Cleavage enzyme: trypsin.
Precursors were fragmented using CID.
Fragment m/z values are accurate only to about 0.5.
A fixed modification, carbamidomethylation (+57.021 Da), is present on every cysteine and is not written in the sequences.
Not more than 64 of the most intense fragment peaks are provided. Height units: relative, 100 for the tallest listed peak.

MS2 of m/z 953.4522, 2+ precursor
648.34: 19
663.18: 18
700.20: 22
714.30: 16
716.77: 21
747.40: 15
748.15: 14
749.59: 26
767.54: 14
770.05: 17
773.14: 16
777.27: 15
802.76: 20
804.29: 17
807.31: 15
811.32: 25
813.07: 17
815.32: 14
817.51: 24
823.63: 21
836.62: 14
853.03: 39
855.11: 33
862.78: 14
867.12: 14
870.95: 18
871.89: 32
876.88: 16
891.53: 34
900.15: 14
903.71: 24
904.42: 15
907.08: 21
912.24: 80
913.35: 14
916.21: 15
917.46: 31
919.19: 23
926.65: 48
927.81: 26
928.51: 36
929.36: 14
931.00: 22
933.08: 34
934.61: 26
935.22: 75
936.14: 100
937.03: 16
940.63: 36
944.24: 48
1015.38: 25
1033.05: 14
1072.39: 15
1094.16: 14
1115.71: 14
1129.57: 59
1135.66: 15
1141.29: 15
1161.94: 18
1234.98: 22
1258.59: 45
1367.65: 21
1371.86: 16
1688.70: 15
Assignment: CVGAFLEGGSPDENAAIAK (confidence 0.99)
Modified residues: only the fixed ones
Monoisotopic mass: 1904.8938 Da
Mass error: -2.1 ppm
Backbone bonds with an ion: 5 of 18
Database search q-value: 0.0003
Measured neutral mass: 1904.890 Da
Ions assigned:
648.34 b6+
777.27 b7+
891.53 b9+
928.51 y9+
929.36 y9+ iso1
944.24 parent-H2O++
1015.38 y10+
1129.57 y12+
1258.59 y13+
1688.70 b17+